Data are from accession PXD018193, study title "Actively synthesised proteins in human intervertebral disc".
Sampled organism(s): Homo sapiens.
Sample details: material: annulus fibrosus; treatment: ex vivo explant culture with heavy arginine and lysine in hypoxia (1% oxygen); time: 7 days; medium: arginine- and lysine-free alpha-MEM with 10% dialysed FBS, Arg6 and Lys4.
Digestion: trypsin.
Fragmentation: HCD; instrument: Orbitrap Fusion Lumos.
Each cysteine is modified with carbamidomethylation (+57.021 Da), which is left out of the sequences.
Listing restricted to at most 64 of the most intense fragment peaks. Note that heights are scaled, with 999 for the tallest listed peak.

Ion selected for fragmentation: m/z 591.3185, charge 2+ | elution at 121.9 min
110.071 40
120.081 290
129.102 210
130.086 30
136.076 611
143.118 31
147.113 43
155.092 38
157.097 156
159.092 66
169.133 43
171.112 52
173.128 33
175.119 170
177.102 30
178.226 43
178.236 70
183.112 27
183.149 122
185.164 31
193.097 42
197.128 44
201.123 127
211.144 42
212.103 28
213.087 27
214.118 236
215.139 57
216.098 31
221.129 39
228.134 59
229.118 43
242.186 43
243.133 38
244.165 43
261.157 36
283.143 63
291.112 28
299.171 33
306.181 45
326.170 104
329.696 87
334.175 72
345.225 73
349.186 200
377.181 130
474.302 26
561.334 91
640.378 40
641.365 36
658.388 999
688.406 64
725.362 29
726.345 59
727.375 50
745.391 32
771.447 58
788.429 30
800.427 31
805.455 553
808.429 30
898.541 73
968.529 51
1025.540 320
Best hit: [+43.0058]-LGYFPSSIVR, probability 0.90
Mods: carbamylation on the N-terminus
Molecular formula: C55H84N14O15
Monoisotopic mass: 1180.6241 Da
Error: -1.4 ppm
Intensity explained: 67%
Backbone bonds with an ion: 7 of 9
Residues the ladder does not order: S7-V9
Explained peaks: 120.081: imm F; 129.102: a1; 136.076: imm Y; 157.097: b1; 173.128: SI-CO internal; 175.119: y1; 183.112: SI-H2O internal; 201.123: SI internal; 214.118: b2; 329.696: y6 2+; 349.186: a3; 377.181: b3; 474.302: y4; 561.334: y5; 640.378: y6-H2O; 641.365: y6-NH3; 658.388: y6; 788.429: y7-NH3; 805.455: y7; 1025.540: y9